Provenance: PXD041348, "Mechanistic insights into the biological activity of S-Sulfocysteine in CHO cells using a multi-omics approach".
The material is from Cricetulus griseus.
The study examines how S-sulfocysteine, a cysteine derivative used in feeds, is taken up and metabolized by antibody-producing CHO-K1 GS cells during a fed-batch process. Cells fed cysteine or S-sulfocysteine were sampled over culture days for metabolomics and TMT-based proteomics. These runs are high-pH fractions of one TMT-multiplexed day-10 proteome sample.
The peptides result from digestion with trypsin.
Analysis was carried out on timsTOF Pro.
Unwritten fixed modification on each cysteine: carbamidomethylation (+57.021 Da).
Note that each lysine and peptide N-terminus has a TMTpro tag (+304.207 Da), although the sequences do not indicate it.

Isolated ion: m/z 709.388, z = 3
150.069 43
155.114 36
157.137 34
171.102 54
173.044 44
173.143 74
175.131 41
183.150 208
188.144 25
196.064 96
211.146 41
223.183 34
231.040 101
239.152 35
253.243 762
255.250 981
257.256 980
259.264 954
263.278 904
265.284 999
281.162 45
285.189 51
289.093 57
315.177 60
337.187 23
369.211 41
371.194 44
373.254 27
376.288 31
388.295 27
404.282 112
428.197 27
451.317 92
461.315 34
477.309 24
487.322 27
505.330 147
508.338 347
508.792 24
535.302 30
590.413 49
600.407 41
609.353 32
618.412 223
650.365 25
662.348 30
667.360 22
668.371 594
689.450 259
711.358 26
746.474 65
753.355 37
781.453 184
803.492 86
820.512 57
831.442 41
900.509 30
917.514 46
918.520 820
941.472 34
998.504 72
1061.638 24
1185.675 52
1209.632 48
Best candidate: VTLAGGDPLGCICGK, 0.99
Modified residues: only the fixed ones; Monoisotopic mass: 2125.1521 Da; Explained intensity: 31%; Precursor neutral mass: 2125.142 Da
Peak identities: {"376.288": "a1", "404.282": "b1", "428.197": "int PLGC", "451.317": "y1", "487.322": "b2-H2O", "505.330": "b2", "508.338": "y2", "590.413": "a3", "600.407": "b3-H2O", "618.412": "b3", "668.371": "y3", "689.450": "b4", "746.474": "b5", "781.453": "y4", "803.492": "b6", "900.509": "b7-H2O", "918.520": "b7", "998.504": "y6", "1185.675": "b10"}